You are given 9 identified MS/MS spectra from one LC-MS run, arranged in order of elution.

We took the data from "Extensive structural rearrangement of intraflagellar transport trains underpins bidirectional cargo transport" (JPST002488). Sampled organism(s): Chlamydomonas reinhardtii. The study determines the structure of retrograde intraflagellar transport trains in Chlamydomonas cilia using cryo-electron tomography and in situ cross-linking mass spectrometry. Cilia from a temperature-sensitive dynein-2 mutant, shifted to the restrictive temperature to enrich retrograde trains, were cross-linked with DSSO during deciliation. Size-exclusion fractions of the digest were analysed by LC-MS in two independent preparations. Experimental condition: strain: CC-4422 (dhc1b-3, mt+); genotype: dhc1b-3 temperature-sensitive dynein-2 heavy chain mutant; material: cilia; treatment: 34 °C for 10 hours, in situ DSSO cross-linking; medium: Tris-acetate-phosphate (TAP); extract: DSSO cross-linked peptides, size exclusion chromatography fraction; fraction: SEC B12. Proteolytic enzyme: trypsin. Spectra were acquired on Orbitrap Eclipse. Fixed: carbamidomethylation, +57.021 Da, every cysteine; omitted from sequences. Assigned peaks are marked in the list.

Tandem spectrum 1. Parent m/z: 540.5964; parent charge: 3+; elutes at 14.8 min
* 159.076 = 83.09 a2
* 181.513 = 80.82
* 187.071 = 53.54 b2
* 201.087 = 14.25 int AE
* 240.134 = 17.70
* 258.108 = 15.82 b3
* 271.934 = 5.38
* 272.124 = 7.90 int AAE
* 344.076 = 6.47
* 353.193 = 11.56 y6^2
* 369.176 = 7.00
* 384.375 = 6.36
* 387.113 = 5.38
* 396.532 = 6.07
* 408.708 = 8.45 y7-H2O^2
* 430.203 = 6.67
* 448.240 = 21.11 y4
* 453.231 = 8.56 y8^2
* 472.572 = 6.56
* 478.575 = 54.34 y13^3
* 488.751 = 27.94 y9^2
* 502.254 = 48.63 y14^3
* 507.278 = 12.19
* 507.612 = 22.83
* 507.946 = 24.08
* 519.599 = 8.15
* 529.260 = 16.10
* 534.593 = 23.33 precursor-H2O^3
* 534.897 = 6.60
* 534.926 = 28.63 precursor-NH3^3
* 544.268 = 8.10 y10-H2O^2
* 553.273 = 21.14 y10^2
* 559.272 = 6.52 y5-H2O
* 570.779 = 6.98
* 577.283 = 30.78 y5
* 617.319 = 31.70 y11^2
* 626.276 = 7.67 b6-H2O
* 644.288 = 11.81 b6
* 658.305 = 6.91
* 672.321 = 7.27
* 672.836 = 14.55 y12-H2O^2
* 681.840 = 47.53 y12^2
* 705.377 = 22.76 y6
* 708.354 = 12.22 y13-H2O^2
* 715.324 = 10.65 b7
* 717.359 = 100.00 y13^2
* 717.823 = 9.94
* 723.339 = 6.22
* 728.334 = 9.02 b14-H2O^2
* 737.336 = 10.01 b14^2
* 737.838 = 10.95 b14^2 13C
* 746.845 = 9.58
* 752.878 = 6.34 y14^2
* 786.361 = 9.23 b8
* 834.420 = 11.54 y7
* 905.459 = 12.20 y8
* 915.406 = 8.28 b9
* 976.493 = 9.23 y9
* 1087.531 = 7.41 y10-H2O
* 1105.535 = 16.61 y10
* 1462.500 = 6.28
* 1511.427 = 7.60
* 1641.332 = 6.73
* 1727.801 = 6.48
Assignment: DAAEKEAAEKETAEK
Posterior probability: 99%
Other possibilities: none found
Precursor error: -0.8 ppm
Share of listed intensity explained: 73%
Neutral mass: 1618.767 Da

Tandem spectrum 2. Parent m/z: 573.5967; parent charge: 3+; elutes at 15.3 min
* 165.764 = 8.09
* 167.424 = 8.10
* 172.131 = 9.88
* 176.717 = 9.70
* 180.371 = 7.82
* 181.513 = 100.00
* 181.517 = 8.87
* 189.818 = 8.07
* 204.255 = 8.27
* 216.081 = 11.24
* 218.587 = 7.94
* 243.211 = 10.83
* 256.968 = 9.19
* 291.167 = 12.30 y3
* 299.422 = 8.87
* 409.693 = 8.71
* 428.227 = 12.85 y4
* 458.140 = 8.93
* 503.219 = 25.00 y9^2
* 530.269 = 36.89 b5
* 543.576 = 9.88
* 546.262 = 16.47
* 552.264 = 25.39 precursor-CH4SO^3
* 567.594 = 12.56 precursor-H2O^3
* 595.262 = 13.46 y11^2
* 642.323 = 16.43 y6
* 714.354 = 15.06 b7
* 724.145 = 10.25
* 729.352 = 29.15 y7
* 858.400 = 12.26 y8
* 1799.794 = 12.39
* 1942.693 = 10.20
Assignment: SRQGTPSM[+15.9949]ESDVHSGK
Posterior probability: 90%
Other possibilities: none found
Precursor error: -0.4 ppm
Share of listed intensity explained: 42%
Neutral mass: 1717.768 Da

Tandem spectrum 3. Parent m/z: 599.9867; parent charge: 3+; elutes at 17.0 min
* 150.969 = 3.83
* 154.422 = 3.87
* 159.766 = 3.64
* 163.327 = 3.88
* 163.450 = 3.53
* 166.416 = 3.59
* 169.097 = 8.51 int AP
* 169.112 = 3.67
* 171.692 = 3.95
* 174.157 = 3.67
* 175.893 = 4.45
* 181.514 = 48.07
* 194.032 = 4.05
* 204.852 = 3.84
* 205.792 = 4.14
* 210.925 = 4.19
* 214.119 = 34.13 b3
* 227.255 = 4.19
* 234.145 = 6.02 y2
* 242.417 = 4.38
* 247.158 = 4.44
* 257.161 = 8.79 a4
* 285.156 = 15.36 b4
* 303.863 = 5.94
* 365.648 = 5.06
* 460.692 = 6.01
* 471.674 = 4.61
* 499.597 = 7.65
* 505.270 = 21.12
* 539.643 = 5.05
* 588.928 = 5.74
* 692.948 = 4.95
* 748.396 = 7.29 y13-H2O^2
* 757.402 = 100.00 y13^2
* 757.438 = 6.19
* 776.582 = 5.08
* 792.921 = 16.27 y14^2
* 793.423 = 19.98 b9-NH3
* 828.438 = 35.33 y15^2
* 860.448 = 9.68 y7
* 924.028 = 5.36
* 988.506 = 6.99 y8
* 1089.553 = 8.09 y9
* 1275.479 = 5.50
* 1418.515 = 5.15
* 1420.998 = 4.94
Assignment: AAAAPAKQTQQEQQLSK
Posterior probability: 90%
Other possibilities: none found
Precursor error: +0.1 ppm
Share of listed intensity explained: 56%
Neutral mass: 1796.938 Da

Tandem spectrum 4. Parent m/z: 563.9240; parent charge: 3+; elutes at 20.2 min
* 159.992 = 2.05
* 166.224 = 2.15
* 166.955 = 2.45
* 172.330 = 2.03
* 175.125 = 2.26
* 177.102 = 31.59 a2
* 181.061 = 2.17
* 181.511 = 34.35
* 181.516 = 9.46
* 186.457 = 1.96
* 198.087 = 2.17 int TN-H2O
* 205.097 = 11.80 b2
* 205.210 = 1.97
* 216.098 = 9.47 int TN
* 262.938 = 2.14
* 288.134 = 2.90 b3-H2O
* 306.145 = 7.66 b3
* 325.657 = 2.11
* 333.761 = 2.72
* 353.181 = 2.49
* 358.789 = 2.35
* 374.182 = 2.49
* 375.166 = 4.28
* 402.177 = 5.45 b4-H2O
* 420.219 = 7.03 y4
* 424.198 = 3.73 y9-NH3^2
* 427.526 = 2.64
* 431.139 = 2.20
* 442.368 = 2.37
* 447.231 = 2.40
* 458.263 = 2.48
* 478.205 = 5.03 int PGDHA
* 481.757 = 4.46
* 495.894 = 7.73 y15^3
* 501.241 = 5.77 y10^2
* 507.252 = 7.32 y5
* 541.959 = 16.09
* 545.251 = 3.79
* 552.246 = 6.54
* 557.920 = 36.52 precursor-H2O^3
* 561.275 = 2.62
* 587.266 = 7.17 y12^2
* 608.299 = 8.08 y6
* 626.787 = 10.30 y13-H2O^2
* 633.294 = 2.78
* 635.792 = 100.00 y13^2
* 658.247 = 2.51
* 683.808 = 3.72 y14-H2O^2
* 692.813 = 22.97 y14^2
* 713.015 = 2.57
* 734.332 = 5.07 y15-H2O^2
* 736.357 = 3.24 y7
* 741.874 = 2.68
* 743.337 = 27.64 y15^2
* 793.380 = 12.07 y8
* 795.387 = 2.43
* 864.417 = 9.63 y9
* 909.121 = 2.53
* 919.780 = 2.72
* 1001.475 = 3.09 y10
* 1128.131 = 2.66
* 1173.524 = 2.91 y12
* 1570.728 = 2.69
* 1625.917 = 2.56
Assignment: GFTNPGDHAGQTSSGTR
Posterior probability: 99%
Other possibilities: none found
Precursor error: -0.1 ppm
Share of listed intensity explained: 70%
Neutral mass: 1688.750 Da

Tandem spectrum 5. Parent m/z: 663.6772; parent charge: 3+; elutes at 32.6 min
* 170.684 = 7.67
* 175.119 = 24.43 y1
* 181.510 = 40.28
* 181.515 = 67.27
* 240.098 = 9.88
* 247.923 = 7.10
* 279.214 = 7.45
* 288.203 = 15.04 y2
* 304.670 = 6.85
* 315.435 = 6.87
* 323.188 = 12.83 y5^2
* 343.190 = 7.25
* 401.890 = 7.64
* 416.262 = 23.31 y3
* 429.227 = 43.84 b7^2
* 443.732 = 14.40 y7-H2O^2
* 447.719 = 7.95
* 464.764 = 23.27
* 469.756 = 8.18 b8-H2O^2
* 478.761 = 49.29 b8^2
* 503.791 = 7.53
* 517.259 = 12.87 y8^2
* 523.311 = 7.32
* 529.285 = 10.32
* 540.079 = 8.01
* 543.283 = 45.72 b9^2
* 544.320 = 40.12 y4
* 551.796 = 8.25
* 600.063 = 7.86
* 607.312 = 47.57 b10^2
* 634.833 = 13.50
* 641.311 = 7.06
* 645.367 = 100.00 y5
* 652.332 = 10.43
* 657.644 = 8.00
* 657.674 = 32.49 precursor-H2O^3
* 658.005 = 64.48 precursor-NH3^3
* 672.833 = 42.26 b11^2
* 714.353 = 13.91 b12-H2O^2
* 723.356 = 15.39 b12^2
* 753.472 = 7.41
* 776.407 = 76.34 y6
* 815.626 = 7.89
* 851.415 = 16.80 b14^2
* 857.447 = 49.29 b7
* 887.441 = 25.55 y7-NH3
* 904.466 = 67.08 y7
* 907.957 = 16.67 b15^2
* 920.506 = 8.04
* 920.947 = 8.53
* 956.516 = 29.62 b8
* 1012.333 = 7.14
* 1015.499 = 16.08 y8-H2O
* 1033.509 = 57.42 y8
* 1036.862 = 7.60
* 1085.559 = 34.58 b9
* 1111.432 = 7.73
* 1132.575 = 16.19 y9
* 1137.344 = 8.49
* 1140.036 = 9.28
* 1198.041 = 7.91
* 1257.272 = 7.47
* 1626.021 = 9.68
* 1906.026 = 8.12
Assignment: IKRDNTEVEQMTQQIR
Posterior probability: 99%
Other possibilities: none found
Precursor error: -0.6 ppm
Share of listed intensity explained: 72%
Neutral mass: 1988.010 Da

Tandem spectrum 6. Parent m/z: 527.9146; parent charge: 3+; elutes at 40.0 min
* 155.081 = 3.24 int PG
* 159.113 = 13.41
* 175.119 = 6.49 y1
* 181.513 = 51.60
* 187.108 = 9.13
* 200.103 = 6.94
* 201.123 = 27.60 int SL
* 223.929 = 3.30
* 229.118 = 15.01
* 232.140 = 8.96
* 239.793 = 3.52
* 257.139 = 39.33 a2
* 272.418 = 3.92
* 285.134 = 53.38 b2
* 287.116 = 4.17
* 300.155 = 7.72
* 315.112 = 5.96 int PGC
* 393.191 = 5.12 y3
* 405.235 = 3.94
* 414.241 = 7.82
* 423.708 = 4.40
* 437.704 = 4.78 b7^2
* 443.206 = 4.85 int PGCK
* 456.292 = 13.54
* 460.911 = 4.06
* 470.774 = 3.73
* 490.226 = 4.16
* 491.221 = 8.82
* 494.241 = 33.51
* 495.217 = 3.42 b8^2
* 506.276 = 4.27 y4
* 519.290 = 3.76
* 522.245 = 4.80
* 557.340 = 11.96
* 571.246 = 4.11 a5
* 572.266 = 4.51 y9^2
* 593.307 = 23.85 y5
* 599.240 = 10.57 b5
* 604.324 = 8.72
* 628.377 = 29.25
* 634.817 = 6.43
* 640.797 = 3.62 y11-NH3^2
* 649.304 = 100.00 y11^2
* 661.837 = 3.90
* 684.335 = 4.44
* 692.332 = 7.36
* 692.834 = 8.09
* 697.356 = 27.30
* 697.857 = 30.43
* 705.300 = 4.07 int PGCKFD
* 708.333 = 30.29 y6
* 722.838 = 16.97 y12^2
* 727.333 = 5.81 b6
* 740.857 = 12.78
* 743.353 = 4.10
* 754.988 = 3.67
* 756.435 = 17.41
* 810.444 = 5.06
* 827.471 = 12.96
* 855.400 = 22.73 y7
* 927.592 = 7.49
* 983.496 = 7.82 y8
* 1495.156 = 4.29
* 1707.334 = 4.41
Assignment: HFPGCKFDSLMSR
Posterior probability: 99%
Other possibilities: none found
Precursor error: -0.5 ppm
Share of listed intensity explained: 48%
Neutral mass: 1580.722 Da

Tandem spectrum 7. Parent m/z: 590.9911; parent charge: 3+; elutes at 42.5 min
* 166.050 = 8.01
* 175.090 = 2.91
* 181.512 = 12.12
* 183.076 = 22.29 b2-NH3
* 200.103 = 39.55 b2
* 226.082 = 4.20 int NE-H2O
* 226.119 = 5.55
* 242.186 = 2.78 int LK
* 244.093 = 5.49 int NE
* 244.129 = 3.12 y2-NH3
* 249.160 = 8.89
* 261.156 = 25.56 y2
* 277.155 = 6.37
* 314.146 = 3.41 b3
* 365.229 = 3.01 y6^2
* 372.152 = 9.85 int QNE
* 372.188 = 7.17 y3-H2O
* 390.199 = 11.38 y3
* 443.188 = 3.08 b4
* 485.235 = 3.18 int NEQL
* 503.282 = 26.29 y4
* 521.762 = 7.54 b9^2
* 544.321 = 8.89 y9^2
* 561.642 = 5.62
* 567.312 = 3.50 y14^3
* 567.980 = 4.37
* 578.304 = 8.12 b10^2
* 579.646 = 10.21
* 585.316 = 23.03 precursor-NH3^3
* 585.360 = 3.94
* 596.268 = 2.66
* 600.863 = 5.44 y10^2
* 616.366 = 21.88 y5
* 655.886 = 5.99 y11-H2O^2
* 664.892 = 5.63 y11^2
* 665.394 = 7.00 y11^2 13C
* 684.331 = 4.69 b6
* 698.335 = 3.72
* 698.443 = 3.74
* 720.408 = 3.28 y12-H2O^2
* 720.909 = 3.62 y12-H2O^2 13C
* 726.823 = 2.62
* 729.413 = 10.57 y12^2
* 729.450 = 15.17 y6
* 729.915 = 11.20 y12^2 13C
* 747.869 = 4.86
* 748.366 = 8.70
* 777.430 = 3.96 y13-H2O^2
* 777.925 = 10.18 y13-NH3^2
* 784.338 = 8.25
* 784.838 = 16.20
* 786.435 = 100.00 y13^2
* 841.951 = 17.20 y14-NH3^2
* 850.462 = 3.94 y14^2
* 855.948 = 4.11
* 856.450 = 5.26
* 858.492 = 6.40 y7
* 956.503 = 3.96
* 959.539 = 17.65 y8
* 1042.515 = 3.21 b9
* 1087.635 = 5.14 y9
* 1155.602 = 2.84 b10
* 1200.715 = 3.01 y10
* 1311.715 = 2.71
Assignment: AQNEQLKTELLLENK
Posterior probability: 99%
Other possibilities: none found
Precursor error: -0.5 ppm
Share of listed intensity explained: 78%
Neutral mass: 1769.951 Da

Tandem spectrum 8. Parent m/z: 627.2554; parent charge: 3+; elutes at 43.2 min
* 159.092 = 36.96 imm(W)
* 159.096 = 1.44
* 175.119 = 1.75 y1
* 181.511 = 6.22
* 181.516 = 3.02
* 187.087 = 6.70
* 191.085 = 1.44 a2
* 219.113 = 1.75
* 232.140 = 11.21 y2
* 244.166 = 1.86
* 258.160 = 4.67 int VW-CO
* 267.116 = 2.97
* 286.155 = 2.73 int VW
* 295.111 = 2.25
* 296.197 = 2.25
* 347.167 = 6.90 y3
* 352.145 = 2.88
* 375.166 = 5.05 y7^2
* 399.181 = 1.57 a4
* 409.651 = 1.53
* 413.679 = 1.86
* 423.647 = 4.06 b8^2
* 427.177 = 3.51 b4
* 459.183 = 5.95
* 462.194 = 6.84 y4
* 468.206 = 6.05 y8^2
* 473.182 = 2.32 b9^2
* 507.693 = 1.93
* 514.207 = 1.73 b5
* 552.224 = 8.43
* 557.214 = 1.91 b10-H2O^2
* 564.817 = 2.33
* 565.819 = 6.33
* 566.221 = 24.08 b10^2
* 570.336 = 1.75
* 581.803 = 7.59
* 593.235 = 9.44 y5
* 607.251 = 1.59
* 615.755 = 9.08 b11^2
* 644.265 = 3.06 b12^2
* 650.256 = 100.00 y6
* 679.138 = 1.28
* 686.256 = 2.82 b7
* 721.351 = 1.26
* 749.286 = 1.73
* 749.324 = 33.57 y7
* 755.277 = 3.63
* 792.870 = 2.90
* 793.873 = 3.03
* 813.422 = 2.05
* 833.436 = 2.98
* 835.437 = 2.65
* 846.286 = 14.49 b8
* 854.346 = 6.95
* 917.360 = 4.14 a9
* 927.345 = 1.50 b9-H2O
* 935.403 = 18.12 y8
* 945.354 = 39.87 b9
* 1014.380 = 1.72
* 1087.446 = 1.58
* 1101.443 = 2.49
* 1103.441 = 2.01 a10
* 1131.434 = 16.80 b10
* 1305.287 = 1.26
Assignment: SMAHSGDCVWVGMDDGR
Posterior probability: 99%
Other possibilities: none found
Precursor error: -0.2 ppm
Share of listed intensity explained: 78%
Neutral mass: 1878.744 Da

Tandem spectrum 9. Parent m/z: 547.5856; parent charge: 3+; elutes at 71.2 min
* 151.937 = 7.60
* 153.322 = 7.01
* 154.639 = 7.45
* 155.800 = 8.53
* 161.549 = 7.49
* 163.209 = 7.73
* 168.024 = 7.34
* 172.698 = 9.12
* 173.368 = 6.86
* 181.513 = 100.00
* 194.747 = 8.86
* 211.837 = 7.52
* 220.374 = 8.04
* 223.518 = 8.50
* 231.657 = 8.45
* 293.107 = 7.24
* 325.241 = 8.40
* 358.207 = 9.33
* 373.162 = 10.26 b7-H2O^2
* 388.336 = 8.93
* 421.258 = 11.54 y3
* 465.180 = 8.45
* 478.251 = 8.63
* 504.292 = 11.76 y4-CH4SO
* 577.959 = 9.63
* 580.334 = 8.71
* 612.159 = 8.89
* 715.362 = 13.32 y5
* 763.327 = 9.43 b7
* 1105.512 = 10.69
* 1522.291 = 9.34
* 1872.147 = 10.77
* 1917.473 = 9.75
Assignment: DEAKGFDYFM[+15.9949]FVR
Posterior probability: 90%
Other possibilities: none found
Precursor error: +0.5 ppm
Share of listed intensity explained: 15%
Neutral mass: 1639.735 Da